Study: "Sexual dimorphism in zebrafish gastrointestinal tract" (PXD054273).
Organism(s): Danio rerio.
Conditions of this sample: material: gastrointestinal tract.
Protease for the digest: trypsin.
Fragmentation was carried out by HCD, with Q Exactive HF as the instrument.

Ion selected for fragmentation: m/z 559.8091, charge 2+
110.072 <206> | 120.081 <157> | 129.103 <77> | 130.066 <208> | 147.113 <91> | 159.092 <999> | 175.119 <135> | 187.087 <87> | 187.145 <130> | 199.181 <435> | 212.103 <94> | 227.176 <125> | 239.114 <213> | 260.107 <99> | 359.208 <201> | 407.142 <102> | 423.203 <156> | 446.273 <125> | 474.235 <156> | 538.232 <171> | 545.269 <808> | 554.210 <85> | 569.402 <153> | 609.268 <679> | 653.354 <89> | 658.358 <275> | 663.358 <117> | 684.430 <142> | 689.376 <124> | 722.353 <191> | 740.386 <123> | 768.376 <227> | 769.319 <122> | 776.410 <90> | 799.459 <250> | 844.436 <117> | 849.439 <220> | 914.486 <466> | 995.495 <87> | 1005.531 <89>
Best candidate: LGVWQNFVR
Reliability: 98%
Elemental formula: C53H79N15O12
Theoretical neutral mass: 1117.6033 Da
Error: +0.3 ppm
Matched intensity: 20%
Organism: Danio rerio
Neutral mass: 1117.604 Da
Residues whose order the peaks leave open: G2-V3, Q5-V8
Assignments:
175.119	y_1
663.358	y_5
849.439	y_6
1005.531	y_8
120.081	imm(F)
159.092	imm(W)